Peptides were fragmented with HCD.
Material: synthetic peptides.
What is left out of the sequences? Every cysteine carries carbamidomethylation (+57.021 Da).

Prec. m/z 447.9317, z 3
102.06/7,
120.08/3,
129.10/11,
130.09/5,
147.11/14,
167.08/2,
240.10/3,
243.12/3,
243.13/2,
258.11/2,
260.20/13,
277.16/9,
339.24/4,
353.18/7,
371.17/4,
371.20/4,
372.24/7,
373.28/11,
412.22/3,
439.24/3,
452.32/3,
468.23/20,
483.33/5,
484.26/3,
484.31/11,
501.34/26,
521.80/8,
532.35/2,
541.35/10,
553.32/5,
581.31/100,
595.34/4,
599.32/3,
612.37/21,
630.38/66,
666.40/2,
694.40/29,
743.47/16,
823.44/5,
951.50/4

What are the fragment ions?
y1 (147.11) | y2 (260.20) | y3 (373.28) | y4 (501.34) | y5 (630.38) | y6 (743.47) | y6++ (372.24) | y9++ (541.35) | b5 (599.32) | y1-H2O (129.10) | y1-NH3 (130.09) | y4-H2O (483.33) | y4-NH3 (484.31) | y5-H2O (612.37) | y9-H2O++ (532.35) | b3-H2O (371.17) | b4-H2O (468.23) | b5-H2O (581.31) | b6-H2O (694.40) | b7-H2O (823.44) | b7-H2O++ (412.22) | b8-H2O (951.50) | a1 (102.06) | int EQ-H2O (240.10) | int LE (243.13) | int EQ (258.11) | int KPL (339.24) | int KPLL (452.32)

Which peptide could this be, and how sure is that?
1. EMKPLLEQLLK (99%)

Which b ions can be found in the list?
b5.

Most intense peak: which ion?
Ion: b5-H2O. m/z: 581.31. Corresponds to the first 5 residues (EMKPL), charge 1+ after loss of water.

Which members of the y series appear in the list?
y1, y2, y3, y4, y5, y6 and y9.